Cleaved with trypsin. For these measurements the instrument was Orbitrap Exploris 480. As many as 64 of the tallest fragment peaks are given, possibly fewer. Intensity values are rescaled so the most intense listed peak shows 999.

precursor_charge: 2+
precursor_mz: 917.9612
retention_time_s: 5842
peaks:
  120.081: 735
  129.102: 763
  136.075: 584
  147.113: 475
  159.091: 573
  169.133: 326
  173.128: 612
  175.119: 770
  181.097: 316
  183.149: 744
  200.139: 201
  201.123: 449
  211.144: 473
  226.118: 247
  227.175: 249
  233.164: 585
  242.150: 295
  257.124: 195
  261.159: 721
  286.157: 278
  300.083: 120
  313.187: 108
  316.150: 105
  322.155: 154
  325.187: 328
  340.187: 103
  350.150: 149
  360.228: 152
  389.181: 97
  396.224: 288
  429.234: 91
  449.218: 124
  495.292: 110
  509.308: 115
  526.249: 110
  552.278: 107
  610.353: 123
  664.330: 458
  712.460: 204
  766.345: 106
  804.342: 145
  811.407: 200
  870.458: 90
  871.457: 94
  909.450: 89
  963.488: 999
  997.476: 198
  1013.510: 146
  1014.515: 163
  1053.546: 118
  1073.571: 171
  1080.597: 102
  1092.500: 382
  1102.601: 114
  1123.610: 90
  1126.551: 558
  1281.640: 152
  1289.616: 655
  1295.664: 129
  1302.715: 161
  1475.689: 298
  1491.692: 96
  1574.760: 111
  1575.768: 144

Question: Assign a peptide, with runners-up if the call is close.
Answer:
* FIVWYYPNTVYVDR | 0.99

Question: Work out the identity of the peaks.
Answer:
120.081,immonium F
136.075,immonium Y
159.091,immonium W
175.119,y1
233.164,a2
261.159,b2
360.228,b3
449.218,internal VWY
552.278,y4
909.450,precursor-NH3²⁺
963.488,y8
1126.551,y9
1289.616,y10
1475.689,y11
1574.760,y12
1575.768,y12 iso1

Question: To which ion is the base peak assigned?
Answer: The peak at m/z 963.488 belongs to y8, i.e. the last 8 residues (PNTVYVDR), charge 1+.

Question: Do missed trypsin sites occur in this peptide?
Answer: There are none.

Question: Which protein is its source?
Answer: Intraflagellar transport protein 80 homolog (IFT80, Q9P2H3, Homo sapiens), residues 529 to 542.

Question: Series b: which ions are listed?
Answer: b2 and b3.